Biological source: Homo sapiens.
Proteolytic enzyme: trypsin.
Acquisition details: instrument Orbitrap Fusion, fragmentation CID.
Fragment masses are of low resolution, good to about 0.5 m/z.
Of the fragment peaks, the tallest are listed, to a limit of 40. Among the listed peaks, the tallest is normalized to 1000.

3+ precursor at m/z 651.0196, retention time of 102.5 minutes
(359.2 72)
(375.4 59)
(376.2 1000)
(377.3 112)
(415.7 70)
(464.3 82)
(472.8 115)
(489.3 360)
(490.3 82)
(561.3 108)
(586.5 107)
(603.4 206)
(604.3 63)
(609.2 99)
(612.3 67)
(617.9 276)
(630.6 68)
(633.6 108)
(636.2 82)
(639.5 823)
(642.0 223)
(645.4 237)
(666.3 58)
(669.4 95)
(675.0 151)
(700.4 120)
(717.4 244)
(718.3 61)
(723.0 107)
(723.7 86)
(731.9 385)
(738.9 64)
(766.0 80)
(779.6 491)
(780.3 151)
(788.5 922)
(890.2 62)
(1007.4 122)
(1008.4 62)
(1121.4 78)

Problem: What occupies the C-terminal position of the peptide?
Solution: Lysine, symbol K.

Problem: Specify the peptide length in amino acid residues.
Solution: 15 residues long.

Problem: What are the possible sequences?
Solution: ENDAHLVEVNLNNIK[+229.1629]
Match probability: 99%

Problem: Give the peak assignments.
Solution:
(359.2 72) [?]
(375.4 59) [?]
(376.2 1000) [y1]
(377.3 112) [y1 iso1]
(415.7 70) [y5²⁺]
(464.3 82) [?]
(472.8 115) [y6²⁺]
(489.3 360) [y2]
(490.3 82) [y2 iso1]
(561.3 108) [b10²⁺]
(586.5 107) [?]
(603.4 206) [y3]
(604.3 63) [y3 iso1]
(609.2 99) [?]
(612.3 67) [?]
(617.9 276) [b11²⁺]
(630.6 68) [?]
(633.6 108) [?]
(636.2 82) [y9²⁺]
(639.5 823) [?]
(642.0 223) [?]
(645.4 237) [precursor-H2O³⁺]
(666.3 58) [?]
(669.4 95) [?]
(675.0 151) [b12²⁺]
(700.4 120) [y4-NH3]
(717.4 244) [y4]
(718.3 61) [y4 iso1]
(723.0 107) [b13-H2O²⁺]
(723.7 86) [?]
(731.9 385) [b13²⁺]
(738.9 64) [?]
(766.0 80) [?]
(779.6 491) [b14-H2O²⁺]
(780.3 151) [?]
(788.5 922) [b14²⁺]
(890.2 62) [?]
(1007.4 122) [b9]
(1008.4 62) [b9 iso1]
(1121.4 78) [b10]

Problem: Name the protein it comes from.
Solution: Tropomodulin-3 (TMOD3, Q9NYL9), residues 195 to 209.

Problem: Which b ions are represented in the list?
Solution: b9, b10, b11, b12, b13 and b14.

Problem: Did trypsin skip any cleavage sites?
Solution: There are none.

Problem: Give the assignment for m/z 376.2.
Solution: That's y1 at m/z 376.2, in other words the last residue (K), charge 1+.